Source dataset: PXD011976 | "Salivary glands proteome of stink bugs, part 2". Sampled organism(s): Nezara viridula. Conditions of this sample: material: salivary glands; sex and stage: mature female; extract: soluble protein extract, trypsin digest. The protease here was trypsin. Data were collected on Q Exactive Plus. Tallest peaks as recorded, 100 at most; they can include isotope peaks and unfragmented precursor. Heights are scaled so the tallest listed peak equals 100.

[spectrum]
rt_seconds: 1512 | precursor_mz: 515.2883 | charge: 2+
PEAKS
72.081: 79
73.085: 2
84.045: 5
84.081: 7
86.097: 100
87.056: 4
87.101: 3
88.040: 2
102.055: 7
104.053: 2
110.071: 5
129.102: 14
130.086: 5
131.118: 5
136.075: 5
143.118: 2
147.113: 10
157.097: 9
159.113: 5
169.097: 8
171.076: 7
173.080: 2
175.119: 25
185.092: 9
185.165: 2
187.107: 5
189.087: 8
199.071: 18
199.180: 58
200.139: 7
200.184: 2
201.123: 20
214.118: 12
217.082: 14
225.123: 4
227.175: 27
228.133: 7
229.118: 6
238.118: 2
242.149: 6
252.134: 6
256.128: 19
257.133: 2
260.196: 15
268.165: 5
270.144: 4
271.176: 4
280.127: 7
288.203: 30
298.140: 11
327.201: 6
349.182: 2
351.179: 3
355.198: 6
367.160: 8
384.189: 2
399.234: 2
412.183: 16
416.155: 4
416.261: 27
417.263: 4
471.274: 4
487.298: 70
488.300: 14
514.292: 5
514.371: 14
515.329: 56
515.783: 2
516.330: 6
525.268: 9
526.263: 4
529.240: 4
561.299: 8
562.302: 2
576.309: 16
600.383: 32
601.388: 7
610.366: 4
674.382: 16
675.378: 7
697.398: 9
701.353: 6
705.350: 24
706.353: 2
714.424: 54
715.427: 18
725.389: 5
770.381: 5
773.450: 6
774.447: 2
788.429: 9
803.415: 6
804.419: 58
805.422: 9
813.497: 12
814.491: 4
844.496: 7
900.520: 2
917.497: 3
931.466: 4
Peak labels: 86.097 is immonium L/I | 72.081 is immonium V | 487.298 is y4 | 714.424 is y6 | 600.383 is y5 | 288.203 is y2 | 416.261 is y3 | 175.119 is y1 | 715.427 is y6 M+1 | 199.071 is b2-H2O | 412.183 is b4-H2O | 488.300 is y4 M+1 | 217.082 is b2 | 214.118 is internal VN | 813.497 is y7 | 298.140 is b3-H2O | 525.268 is b5-H2O | 697.398 is y6-NH3 | 169.097 is internal SV-H2O | 189.087 is a2 | 102.055 is a1 | 601.388 is y5 M+1 | 200.139 is internal NL-CO | 228.133 is internal NL | 242.149 is internal QI | 327.201 is internal VNL | 159.113 is internal SV-CO | 187.107 is internal SV | 84.045 is immonium E-H2O | 87.056 is immonium N | 417.263 is y3 M+1 | 271.176 is y2-NH3 | 87.101 is immonium L/I M+1 | 73.085 is immonium V M+1 | 399.234 is y3-NH3 | 900.520 is y8
Likeliest peptide: ESVNLAQIR
Match confidence: 99%
Runners-up: none
Modifications: none; Intensity explained: 52%; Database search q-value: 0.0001; From protein: Coatomer subunit delta (NEZAVI_LOCUS6354, A0A9P0MI55); Species: Nezara viridula; Neutral mass: 1028.562 Da; Order not fixed by the main ion series: none
Likely also present: LIVENLSSR, 2+, precursor 515.80. Ions: 227.175 is b2 | 349.182 is y3 | 576.309 is y5 | 705.350 is y6 | 804.419 is y7